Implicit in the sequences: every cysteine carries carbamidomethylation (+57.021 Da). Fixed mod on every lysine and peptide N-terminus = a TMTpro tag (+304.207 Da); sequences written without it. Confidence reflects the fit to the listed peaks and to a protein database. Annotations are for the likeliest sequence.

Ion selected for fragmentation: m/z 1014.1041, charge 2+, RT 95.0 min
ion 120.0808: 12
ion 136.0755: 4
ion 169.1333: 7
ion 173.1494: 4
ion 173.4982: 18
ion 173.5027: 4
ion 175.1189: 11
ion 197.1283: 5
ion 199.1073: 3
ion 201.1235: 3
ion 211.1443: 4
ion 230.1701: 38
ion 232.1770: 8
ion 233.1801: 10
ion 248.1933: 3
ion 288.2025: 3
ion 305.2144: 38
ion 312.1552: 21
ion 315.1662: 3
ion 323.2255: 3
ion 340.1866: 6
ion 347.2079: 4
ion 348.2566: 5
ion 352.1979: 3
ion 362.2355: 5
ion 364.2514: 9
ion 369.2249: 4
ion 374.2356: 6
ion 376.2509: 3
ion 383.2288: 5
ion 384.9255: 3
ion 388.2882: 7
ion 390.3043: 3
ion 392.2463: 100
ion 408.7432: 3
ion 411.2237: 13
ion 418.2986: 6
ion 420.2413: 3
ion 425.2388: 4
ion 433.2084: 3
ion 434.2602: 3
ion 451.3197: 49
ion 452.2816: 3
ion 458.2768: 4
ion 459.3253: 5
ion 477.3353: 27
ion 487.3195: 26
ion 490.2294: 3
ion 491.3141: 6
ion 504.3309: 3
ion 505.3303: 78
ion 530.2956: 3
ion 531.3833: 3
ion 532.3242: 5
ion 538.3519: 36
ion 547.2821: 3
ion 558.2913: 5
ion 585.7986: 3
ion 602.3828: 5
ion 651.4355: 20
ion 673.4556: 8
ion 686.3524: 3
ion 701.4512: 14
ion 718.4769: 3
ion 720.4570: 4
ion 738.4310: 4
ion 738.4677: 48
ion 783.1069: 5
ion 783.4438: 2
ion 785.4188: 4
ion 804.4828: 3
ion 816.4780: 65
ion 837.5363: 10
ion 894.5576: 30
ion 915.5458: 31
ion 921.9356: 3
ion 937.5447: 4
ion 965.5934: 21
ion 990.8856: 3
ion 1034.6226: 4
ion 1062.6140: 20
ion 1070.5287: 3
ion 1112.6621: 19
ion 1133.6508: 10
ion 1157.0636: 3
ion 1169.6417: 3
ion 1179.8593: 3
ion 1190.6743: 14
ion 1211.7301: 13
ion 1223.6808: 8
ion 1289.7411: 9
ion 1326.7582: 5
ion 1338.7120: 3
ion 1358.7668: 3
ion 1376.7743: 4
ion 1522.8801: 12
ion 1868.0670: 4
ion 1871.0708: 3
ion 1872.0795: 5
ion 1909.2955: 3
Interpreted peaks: y1 +K = 451.3197, y2 +S = 538.3519, y3 +L = 651.4355, y4 +S = 738.4677, y5 +V = 837.5363, y6 +G = 894.5576, y7 +A = 965.5934, y8 +F = 1112.6621, y9 +V = 1211.7301, y10 +D = 1326.7582, y12 +PV = 1522.8801, b1 +S = 392.2463, b2 +L = 505.3303, b3 +P = 602.3828, b4 +V = 701.4512, b5 +D = 816.4780, b6 +V = 915.5458, b7 +F = 1062.6140, b8 +A = 1133.6508, b9 +G = 1190.6743, b10 +V = 1289.7411, b11 +S = 1376.7743, y4-H2O = 720.4570, b2-H2O = 487.3195, b11-H2O = 1358.7668, a1 = 364.2514, a2 = 477.3353, a4 = 673.4556, a7 = 1034.6226, internal PV-CO = 169.1333, internal PV = 197.1283, internal SL = 201.1235, internal LP = 211.1443, internal PVD = 312.1552, internal AGVS = 315.1662, internal PVDV = 411.2237, internal LPVD = 425.2388, internal DVFA = 433.2084, internal PVDVF = 558.2913, immonium F = 120.0808, tag ion = 305.2144
Call: SLPVDVFAGVSLSK, probability 0.99
Modifications: only the fixed ones; Error: -1.1 ppm; Matched intensity: 74%; Bonds covered: 13 of 13; Protein: SLIT and NTRK-like family, member 1 (Slitrk1, D3Z8D8); Taxon: Rattus norvegicus; Order not fixed by the main ion series: none

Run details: Taxonomy: Rattus norvegicus. The sample: material: whole brain. The peptides result from digestion with trypsin. The spectra come from Orbitrap Fusion, and fragmentation was by HCD.